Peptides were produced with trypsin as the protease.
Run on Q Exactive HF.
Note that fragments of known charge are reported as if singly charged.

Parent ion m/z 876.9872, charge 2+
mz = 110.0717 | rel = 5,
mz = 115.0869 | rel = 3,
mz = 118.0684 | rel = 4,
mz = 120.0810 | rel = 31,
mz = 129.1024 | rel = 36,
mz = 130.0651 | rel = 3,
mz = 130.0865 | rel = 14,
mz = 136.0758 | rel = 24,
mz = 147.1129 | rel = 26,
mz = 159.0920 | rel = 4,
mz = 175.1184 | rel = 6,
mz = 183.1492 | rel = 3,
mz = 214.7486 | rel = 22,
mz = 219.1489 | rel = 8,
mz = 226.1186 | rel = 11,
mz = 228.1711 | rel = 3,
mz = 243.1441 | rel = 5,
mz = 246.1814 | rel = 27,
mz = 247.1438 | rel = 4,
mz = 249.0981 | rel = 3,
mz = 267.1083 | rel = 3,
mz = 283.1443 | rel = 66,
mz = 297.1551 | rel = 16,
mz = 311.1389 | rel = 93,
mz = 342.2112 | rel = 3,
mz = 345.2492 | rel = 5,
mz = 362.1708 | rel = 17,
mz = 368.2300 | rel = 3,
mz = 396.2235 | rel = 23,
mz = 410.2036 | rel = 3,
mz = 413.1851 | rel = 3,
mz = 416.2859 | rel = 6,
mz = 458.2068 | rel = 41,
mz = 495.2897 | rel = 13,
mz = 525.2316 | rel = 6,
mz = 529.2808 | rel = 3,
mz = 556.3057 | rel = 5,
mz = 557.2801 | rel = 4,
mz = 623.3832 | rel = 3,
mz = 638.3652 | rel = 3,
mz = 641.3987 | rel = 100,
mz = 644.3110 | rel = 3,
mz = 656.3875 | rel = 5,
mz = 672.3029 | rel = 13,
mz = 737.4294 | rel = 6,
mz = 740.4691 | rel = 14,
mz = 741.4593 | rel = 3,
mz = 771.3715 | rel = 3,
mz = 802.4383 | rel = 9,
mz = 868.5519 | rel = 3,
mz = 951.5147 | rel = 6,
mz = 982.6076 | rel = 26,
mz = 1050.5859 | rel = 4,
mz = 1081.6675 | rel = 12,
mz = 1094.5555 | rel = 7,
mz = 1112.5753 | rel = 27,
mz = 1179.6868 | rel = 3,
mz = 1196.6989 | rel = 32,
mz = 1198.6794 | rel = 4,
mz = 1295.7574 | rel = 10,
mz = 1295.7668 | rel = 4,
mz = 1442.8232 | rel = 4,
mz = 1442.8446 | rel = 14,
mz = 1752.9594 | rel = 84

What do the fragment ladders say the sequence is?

The precursor ion (m/z 876.9872, charge 2+) has a neutral mass of 1751.960 Da.

y ladder as read from the C-terminus, with water plus a proton (19.018) as the base:
y1 147.1129: +128.0951 = K
y2 246.1814: +99.0685 = V
y3 345.2492: +99.0678 = V
y4 416.2859: +71.0367 = A
y6 641.3987: +225.1128 = a gap consistent with P + Q
y7 740.4691: +99.0704 = V
y9 982.6076: +242.1385 = a gap consistent with E + L/I, or K + N
y10 1081.6675: +99.0599 = V
y11 1196.6989: +115.0314 = D
y12 1295.7668: +99.0679 = V
y13 1442.8446: +147.0778 = F
Subtract the last y ion from the whole peptide (MH+): 310.12 = a gap consistent with F + Y

From a start of one proton (1.007), the b ions read from the N-terminal end:
b2 311.1389: +310.1316 = a gap consistent with F + Y
b3 458.2068: +147.0679 = F
b4 557.2801: +99.0733 = V
b5 672.3029: +115.0228 = D
b6 771.3715: +99.0686 = V
b? 1112.5753: +341.2038 = a gap, left open

Putting the steps together: (310.1316 Da)FVDV(242.1385 Da)V(225.1128 Da)AVVK. This is not a full sequence.

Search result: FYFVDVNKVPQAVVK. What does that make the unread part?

- FY: calculated 310.132, observed 310.1316
- NK: calculated 242.138, observed 242.1385
- PQ: calculated 225.111, observed 225.1128
Peptide mass: 1751.961 Da (calculated).

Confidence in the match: firm, 99%
Assigned peaks: 120.08 is immonium F | 129.10 is y1-18 | 130.09 is y1-17 | 136.08 is immonium Y | 147.11 is y1 | 219.15 is internal-FV-28 | 226.12 is internal-PQ | 228.17 is y2-18 | 243.14 is internal-NK | 246.18 is y2 | 247.14 is internal-FV | 283.14 is a2 | 297.16 is internal-PQA | 311.14 is b2 | 342.21 is internal-VNK | 345.25 is y3 | 362.17 is internal-FVD | 396.22 is internal-VPQA | 416.29 is y4 | 458.21 is b3 | 495.29 is internal-PQAVV | 525.23 is internal-YFVD | 529.28 is a4 | 557.28 is b4 | 641.40 is y6 | 644.31 is a5 | 672.30 is b5 | 740.47 is y7 | 771.37 is b6 | 982.61 is y9 | 1081.67 is y10 | 1112.58 is b9 | 1196.70 is y11 | 1295.77 is y12 | 1442.84 is y13 | 1752.96 is precursor